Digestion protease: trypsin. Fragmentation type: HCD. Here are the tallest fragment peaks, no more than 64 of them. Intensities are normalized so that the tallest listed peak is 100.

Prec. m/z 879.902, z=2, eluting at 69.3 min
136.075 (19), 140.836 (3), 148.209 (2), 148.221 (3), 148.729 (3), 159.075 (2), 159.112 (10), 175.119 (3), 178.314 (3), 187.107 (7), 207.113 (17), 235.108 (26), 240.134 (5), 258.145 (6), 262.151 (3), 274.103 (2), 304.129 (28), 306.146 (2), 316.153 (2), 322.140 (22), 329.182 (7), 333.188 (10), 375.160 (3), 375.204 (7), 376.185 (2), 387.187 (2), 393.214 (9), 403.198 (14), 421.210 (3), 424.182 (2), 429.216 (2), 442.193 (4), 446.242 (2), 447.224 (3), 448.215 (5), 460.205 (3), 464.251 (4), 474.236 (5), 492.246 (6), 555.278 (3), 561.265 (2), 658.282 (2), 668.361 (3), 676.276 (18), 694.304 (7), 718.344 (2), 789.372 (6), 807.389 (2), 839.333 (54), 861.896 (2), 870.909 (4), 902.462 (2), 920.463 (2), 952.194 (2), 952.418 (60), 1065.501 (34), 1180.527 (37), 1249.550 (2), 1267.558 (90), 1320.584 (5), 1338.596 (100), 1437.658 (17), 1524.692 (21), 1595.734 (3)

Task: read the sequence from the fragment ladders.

Precursor m/z 879.902, charge 2+, neutral mass 1757.789 Da.

The y series is read from the C-terminus and starts from water plus a proton (19.018):
y1 175.119: +156.101 = R
y2 262.151: +87.032 = S
y3 333.188: +71.037 = A
y4 448.215: +115.027 = D
y5 676.276: +228.061 = C(+125.05)
y6 839.333: +163.057 = Y
y7 952.418: +113.085 = L/I
y8 1065.501: +113.083 = L/I
y9 1180.527: +115.026 = D
y10 1267.558: +87.031 = S
y11 1338.596: +71.038 = A
y12 1437.658: +99.062 = V
y13 1524.692: +87.034 = S
y14 1595.734: +71.042 = A
Last y -> MH+ (whole peptide): 163.06 = Y

b series, N-terminal end first, starting from the mass of a proton (1.007):
b2 235.108: +234.101 = a mass that would fit A + Y, or F + S, or H + P
b3 322.140: +87.032 = S
b4 421.210: +99.070 = V
b5 492.246: +71.036 = A
b7 694.304: +202.058 = a mass that would fit A + M, or D + S
b8 807.389: +113.085 = L/I
b9 920.463: +113.074 = L/I

Assigned peptide YASVASDIIYC[Nethylmaleimide]DASR, theoretical mass 1757.793 Da. Telling L from I takes more than these masses.

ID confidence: 99%
Ion assignments:
mz,ion
136.075,immonium Y
159.075,int(AS)
159.112,int(SV-CO)
175.119,y1
187.107,int(SV)
207.113,a2
235.108,b2
240.134,int(ASV-H2O)
258.145,int(ASV)
262.151,y2
274.103,int(ASD)
304.129,b3-H2O
322.140,b3
329.182,int(ASVA)
333.188,y3
387.187,int(ASDI)
393.214,a4
403.198,b4-H2O
421.210,b4
448.215,y4
464.251,a5
474.236,b5-H2O
492.246,b5
561.265,b6-H2O
676.276,y5
694.304,b7
789.372,b8-H2O
807.389,b8
839.333,y6
902.462,b9-H2O
920.463,b9
952.418,y7
1065.501,y8
1180.527,y9
1249.550,y10-H2O
1267.558,y10
1320.584,y11-H2O
1338.596,y11
1437.658,y12
1524.692,y13
1595.734,y14